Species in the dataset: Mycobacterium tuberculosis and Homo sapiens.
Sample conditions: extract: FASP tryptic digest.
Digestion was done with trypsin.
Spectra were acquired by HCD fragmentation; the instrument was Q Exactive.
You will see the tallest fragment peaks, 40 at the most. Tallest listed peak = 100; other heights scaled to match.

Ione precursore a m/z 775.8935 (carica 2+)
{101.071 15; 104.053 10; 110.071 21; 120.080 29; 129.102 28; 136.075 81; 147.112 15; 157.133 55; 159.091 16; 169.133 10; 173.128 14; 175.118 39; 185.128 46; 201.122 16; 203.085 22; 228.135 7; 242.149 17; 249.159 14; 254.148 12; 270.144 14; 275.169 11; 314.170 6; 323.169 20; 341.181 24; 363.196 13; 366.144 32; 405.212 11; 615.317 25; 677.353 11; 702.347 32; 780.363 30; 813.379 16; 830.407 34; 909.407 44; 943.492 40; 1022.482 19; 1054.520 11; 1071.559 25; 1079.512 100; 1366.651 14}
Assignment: AISSIGLECQSVTSR 99%
Mods: none
Share of listed intensity explained: 45%
Bond coverage: 8 of 14
Organism: Homo sapiens
Observed mass: 1549.772 Da
Order not fixed by the main ion series: A1-I2, S3-I5, Q10-V12, T13-S14
Peak identities: 175.118 -> y1; 363.196 -> y3; 677.353 -> y6; 780.363 -> y7; 909.407 -> y8; 1022.482 -> y9; 1079.512 -> y10; 1366.651 -> y13; 185.128 -> b2; 254.148 -> b3-18; 341.181 -> b4-18; 157.133 -> a2; 173.128 -> internal IS-28; 201.122 -> internal IS; 101.071 -> immonium Q